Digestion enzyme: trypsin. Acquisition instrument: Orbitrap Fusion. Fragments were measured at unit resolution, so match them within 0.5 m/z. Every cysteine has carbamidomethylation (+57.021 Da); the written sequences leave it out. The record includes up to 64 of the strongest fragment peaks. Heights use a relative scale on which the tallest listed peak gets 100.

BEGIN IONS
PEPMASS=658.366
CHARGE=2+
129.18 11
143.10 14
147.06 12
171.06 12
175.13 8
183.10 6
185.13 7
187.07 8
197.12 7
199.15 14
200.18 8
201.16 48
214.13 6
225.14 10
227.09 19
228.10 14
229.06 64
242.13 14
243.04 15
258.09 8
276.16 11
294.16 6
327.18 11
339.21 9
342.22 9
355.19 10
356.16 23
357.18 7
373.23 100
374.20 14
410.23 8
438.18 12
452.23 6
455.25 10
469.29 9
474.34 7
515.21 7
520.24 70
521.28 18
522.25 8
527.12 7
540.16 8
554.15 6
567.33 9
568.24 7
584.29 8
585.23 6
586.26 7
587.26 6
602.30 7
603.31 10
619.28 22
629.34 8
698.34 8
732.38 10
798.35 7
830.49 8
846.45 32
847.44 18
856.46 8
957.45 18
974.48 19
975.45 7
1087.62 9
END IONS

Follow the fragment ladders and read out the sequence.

For the precursor at m/z 658.366 in charge state 2+, the neutral mass is 1314.717 Da.

y ladder as read from the C-terminus, with water plus a proton (19.018) as the base:
y1 147.06: +128.04 = K/Q
y2 276.16: +129.10 = E
y3 373.23: +97.07 = P
y4 520.24: +147.01 = F
y5 619.28: +99.04 = V
y6 732.38: +113.10 = L/I
y7 846.45: +114.07 = N
y8 974.48: +128.03 = K/Q
y9 1087.62: +113.14 = L/I
Gap from the last y ion to MH+: 228.10 = perhaps D + L/I, or E + V, or M + P, or N + N (order unknown)

b series from the N-terminal end, starting value H+ (1.007):
b2 229.06: +228.05 = perhaps D + L/I, or E + V, or M + P, or N + N (order unknown)
b3 342.22: +113.16 = L/I
b5 584.29: +242.07 = perhaps E + L/I, or K/Q + N (order unknown)

So far the sequence reads [228.05]L(K/Q)NLVFPE(K/Q), with masses in place of the unread parts. Mass does not tell L from I, so L stands for either.

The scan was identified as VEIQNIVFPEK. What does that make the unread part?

Gap 228.05 -> VE (228.111)
Calculated mass 1314.718 Da; observed 1314.717 Da.

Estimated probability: 99%
Annotated peaks:
373.23: y3
520.24: y4
229.06: b2
201.16: a2
846.45: y7
356.16: y3-NH3
619.28: y5
974.48: y8
957.45: y8-NH3
847.44: y7 iso1
521.28: y4 iso1
374.20: y3 iso1
147.06: y1
276.16: y2
355.19: y3-H2O
732.38: y6
1087.62: y9
567.33: b5-NH3
342.22: b3
258.09: y2-H2O
584.29: b5
975.45: y8 iso1
357.18: y3-NH3 iso1
602.30: y5-NH3
452.23: b4-H2O